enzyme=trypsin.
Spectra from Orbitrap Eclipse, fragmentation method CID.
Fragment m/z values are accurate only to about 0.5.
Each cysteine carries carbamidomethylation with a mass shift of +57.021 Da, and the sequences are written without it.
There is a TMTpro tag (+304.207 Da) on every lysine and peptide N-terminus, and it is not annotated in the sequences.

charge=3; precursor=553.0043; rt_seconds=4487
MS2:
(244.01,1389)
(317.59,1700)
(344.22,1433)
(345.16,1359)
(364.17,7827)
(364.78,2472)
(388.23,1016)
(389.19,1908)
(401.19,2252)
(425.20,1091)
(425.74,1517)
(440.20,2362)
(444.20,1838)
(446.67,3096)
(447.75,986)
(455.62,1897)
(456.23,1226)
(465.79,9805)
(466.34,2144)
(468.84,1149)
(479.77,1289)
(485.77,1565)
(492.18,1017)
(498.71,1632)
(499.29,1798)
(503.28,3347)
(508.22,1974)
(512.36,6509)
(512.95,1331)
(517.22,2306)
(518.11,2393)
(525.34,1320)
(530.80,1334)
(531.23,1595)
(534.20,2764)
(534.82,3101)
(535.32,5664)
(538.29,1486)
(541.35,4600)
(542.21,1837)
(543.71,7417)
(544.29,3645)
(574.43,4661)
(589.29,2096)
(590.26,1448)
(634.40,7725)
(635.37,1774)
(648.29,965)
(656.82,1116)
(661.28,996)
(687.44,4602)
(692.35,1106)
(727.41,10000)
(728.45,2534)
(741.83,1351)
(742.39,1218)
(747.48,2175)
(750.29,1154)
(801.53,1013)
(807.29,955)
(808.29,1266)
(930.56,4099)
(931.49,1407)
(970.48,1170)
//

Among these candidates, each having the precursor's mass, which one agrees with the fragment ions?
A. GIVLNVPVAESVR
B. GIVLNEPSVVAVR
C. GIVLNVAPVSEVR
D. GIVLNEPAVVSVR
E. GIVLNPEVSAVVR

B

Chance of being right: 99%
Explained peaks:
364.17 y_7++
444.20 y_4
465.79 b_6++
485.77 y_9++
525.34 y_5-H2O
574.43 b_3
656.82 b_10++
687.44 b_4
692.35 b_11++
727.41 y_7
728.45 y_7 iso1
801.53 b_5
930.56 b_6
931.49 b_6 iso1
970.48 y_9